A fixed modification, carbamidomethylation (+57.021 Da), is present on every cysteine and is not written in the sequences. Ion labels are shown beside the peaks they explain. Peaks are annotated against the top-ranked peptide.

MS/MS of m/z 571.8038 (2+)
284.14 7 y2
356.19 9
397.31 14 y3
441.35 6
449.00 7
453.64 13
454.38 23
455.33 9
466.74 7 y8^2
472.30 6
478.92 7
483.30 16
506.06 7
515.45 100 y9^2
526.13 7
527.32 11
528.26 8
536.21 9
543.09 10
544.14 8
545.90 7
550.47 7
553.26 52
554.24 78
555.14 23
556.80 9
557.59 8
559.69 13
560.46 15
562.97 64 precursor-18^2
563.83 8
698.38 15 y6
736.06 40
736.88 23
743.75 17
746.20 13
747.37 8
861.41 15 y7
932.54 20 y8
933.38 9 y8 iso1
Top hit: LPAYDADIHK
Probability: 99%
Also possible: nothing close
Mods: none; Monoisotopic mass: 1141.5768 Da; Mass error: +14.2 ppm; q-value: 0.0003; Neutral mass: 1141.593 Da; Stretches of unproven order: D5-D7, H9-K10

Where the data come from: Peptides were produced with trypsin as the protease. Instrument used: Orbitrap Fusion. Fragmentation used: CID. The fragment scans are low resolution (about ±0.5 m/z).